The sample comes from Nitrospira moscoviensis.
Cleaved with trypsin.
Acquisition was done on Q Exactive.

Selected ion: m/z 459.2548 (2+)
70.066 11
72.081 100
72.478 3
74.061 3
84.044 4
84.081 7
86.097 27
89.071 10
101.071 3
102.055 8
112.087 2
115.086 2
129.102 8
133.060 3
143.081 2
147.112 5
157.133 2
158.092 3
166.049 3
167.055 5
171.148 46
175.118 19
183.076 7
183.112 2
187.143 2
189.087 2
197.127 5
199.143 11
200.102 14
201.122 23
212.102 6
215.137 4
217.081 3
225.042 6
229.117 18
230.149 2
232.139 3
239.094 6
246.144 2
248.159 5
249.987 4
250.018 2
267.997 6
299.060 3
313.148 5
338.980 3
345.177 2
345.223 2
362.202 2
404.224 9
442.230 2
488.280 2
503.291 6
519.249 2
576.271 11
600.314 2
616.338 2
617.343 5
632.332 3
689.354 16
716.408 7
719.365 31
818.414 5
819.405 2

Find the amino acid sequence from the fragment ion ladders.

The 2+ precursor ion, m/z 459.2548, has neutral mass 916.495 Da.

We read the y series from the C-terminus, starting from water plus a proton (19.018):
y1 175.118: +156.100 = R
y ion 503.291: +328.173 = a gap of unknown composition
y ion 632.332: +129.041 = E
y ion 719.365: +87.033 = S
Going from the last y ion to the whole peptide (MH+): 198.14 = a mass that would fit V + V

These steps get as far as {198.14}SE{328.173}R, leaving the gaps open.

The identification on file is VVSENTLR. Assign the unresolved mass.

VV accounts for the 198.14 gap (calc. 198.137).
NTL accounts for the 328.173 gap (calc. 328.175).
Its calculated mass is 916.498 Da, and the precursor gives 916.495.

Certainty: 0.95
Marked peaks: Imm-V 72.081, Imm-T 74.061, Imm-E-H2O 84.044, Imm-L/I 86.097, Imm-E 102.055, Imm-R-NH3 112.087, y1-NH3 158.092, a2 171.148, y1 175.118, TL-CO internal 187.143, SE-CO internal 189.087, TL-H2O internal 197.127, b2 199.143, TL internal 215.137, SE internal 217.081, y4 503.291, y5 632.332, y6 719.365